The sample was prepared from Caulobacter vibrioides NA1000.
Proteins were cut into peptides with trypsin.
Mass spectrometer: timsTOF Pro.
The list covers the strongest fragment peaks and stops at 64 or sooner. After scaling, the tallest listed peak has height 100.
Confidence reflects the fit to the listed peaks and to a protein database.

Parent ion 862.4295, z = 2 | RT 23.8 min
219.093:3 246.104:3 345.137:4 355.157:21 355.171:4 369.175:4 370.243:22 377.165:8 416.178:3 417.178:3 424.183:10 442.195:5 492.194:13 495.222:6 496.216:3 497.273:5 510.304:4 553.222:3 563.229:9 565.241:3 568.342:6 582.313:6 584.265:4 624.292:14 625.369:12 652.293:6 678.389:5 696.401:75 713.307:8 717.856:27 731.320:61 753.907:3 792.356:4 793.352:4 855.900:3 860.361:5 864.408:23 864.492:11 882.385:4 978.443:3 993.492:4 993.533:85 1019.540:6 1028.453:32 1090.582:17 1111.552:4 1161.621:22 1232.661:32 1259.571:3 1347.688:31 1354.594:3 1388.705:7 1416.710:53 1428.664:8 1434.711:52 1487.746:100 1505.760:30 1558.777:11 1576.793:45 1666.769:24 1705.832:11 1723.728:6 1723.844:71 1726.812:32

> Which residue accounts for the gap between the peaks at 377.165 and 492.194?
The spacing of 115.029 matches aspartate (D), whose residue mass is 115.027.

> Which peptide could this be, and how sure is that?
KGALPTGAPAEPAADSAAE - 0.99

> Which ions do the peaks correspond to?
377.165 y4, 492.194 y5, 563.229 y6, 731.320 y8, 860.361 y9, 1028.453 y11, 1354.594 y15, 370.243 b4, 568.342 b6, 625.369 b7, 696.401 b8, 864.492 b10, 993.533 b11, 497.273 b11++, 1090.582 b12, 1161.621 b13, 1232.661 b14, 1347.688 b15, 1434.711 b16, 717.856 b16++, 1505.760 b17, 1576.793 b18, 713.307 y8-H2O, 678.389 b8-H2O, 1416.710 b16-H2O, 1487.746 b17-H2O, 1558.777 b18-H2O, 1723.844 precursor, 345.137 internal AADS, 355.157 internal PAAD, 369.175 internal APAE, 442.195 internal PAADS

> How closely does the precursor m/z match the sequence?
The error is +1.2 ppm, given a calculated m/z of 862.4285.

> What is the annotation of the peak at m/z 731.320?
The peak at m/z 731.320 comes from y8, that is, the last 8 residues (PAADSAAE), charge 1+.